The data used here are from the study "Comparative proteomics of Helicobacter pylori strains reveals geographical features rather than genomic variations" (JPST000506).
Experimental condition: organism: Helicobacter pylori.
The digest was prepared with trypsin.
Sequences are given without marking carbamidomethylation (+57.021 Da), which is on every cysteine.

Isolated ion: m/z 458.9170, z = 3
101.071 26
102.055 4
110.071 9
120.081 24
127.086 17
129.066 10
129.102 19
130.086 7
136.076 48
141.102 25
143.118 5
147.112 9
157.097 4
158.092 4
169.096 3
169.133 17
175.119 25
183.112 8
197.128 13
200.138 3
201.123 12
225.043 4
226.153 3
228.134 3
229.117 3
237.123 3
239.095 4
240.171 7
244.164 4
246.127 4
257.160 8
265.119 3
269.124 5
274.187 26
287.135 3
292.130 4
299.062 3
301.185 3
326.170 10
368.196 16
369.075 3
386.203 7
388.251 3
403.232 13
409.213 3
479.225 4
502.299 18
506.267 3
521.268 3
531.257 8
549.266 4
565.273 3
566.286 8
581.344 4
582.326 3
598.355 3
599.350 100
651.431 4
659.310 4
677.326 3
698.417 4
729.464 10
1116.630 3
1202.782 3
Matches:
- VGGATYQVPVEVR | 99%
Bonds covered: 9 of 12 | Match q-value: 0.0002 | Species: Helicobacter pylori | Precursor neutral mass: 1373.729 Da
Assignments: 101.071 = imm(Q), 102.055 = imm(E), 129.066 = GA internal, 129.102 = a2, 136.076 = imm(Y), 157.097 = b2, 158.092 = y1-17, 169.133 = VP-28 internal, 175.119 = y1, 197.128 = VP internal, 200.138 = QV-28 internal, 201.123 = VE-28 internal, 228.134 = QV internal, 229.117 = VE internal, 237.123 = TY-28 internal, 257.160 = y2-17, 265.119 = TY internal, 274.187 = y2, 287.135 = GGAT internal, 292.130 = YQ internal, 326.170 = PVE internal, 368.196 = b5-18, 386.203 = b5, 403.232 = y3, 502.299 = y4, 521.268 = a6, 531.257 = b6-18, 549.266 = b6, 581.344 = y5-18, 582.326 = y5-17, 599.350 = y5, 659.310 = b7-18, 677.326 = b7, 698.417 = y6